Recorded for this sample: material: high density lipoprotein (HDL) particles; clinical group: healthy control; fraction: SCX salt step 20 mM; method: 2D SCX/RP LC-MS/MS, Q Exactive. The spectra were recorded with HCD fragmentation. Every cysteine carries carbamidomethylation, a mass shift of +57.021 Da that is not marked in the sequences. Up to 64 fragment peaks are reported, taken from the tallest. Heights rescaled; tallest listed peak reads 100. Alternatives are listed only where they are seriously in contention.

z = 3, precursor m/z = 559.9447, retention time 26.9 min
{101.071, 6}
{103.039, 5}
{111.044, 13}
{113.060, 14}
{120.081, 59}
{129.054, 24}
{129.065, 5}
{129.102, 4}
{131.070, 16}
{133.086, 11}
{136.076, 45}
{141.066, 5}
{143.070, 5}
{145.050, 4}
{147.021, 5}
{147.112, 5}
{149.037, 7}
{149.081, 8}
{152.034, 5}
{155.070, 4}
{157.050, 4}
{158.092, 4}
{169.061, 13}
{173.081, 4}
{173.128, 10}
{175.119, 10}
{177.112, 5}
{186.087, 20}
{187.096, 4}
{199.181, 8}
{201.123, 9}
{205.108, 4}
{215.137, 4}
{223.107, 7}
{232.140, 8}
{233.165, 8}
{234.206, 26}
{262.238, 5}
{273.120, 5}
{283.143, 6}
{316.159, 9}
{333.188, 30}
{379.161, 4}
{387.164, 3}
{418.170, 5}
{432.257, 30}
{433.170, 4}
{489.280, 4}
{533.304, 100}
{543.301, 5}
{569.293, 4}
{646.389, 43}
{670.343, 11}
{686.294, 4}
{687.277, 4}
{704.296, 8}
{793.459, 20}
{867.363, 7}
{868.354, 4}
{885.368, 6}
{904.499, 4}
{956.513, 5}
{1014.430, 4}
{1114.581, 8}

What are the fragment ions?
175.119: y1 +R; 232.140: y2 +G; 333.188: y3 +T; 432.257: y4 +V; 533.304: y5 +T; 646.389: y6 +I; 793.459: y7 +F; 956.513: y8 +Y; 1114.581: y10 +GT; 186.087: b2 +GQ; 273.120: b3 +S; 885.368: b8; 316.159: y3-NH3; 169.061: b2-NH3; 418.170: b4-H2O; 704.296: b7-H2O; 867.363: b8-H2O; 868.354: b8-NH3; 1014.430: b9-H2O; 158.092: a2; 173.128: internal TV-CO; 201.123: internal TV; 215.137: internal IT; 379.161: internal QSY; 101.071: imm(Q); 120.081: imm(F); 136.076: imm(Y)

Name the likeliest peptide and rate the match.
GQSYQGTYFITVTGR
Confidence in the match: 0.99
Lower-ranked matches: none in contention

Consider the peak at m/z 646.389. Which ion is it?
m/z 646.389 is y6: the last 6 residues (ITVTGR), charge 1+.

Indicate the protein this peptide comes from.
Apolipoprotein(a) (LPA, P08519), residues 945 to 959.

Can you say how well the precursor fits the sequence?
The mass error is -2.1 ppm, as the calculated m/z is 559.9459.